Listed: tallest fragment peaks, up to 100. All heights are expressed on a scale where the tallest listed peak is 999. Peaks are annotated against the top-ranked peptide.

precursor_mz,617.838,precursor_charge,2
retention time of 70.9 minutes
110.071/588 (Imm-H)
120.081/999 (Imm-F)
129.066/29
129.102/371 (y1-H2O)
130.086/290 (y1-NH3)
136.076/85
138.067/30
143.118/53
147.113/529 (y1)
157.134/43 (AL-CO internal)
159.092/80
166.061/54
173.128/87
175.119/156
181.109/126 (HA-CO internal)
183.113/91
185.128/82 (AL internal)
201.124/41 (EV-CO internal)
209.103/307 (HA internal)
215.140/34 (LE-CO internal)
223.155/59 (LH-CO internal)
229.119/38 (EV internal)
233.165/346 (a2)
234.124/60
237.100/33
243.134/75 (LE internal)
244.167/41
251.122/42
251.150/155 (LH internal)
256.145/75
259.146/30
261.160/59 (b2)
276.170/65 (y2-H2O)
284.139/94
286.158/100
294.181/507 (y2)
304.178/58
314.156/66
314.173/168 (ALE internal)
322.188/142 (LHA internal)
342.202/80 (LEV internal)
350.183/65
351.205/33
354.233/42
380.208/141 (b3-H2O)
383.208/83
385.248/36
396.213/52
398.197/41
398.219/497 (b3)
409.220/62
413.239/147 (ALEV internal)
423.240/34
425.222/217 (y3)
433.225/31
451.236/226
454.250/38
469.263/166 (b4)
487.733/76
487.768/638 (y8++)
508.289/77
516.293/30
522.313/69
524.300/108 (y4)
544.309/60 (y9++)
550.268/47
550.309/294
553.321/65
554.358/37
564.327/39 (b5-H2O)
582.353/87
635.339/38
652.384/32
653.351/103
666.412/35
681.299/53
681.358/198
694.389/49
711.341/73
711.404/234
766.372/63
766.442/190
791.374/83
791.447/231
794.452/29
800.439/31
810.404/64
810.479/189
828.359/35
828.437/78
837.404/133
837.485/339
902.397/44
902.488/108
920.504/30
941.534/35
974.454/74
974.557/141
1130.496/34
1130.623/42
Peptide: FLHALEVMFK, secure
Modified residues: none; Chemical formula: C60H91N13O13S; Theoretical neutral mass: 1233.6580 Da; Matched intensity: 56%; Backbone bonds with an ion: 8 of 9; Residues the ladder does not order: L5-E6

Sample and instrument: Source species: Homo sapiens. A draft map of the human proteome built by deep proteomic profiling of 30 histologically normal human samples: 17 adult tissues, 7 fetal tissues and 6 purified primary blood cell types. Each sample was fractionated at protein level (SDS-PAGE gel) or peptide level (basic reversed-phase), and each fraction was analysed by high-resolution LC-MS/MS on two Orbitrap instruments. Recorded for this sample: clinical group: histologically normal; time: adult; material: adrenal gland; extract: SDS-PAGE gel protein fractionation; method: gel fractionation, LTQ Orbitrap Elite; fraction: 14. The technique used to fragment the peptides was HCD.